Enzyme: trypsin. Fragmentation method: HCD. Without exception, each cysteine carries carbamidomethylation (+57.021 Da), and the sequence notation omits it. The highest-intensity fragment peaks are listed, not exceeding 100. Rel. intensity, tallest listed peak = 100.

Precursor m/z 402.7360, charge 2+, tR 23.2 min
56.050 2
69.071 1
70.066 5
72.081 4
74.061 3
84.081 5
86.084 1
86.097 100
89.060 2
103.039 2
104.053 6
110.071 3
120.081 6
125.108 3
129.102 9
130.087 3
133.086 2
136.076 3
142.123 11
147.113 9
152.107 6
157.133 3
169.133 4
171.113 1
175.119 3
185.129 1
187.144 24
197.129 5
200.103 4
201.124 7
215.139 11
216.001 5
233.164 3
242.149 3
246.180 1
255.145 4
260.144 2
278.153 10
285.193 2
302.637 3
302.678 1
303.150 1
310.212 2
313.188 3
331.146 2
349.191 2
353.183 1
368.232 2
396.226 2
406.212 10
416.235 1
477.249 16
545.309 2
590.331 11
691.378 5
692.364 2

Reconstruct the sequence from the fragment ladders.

With a charge of 2+, the precursor at m/z 402.7360 amounts to 803.457 Da as a neutral molecule.

y series, C-terminal end first, starting from the mass of water plus a proton (19.018):
y1 147.113: +128.095 = K
y2 278.153: +131.040 = M
y3 349.191: +71.038 = A
y4 406.212: +57.021 = G
y5 477.249: +71.037 = A
y6 590.331: +113.082 = L/I
y7 691.378: +101.047 = T
What remains between the final y ion and the whole peptide (MH+)? 113.09 = L/I

The peptide LTIAGAMK is the match, with a theoretical mass of 803.458 Da. Telling L from I takes more than these masses.

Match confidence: firm
What each peak is: immonium T = 74.061, immonium K-NH3 = 84.081, immonium L/I = 86.097, immonium M = 104.053, y1-H2O = 129.102, y1-NH3 = 130.087, y1 = 147.113, int IA-CO = 157.133, int IA = 185.129, a2 = 187.144, b2-H2O = 197.129, int AGA = 200.103, b2 = 215.139, int IAG = 242.149, y2-H2O = 260.144, y2 = 278.153, b3-H2O = 310.212, int IAGA = 313.188, int AGAM = 331.146, y3 = 349.191, y4 = 406.212, y5 = 477.249, y6 = 590.331, y7 = 691.378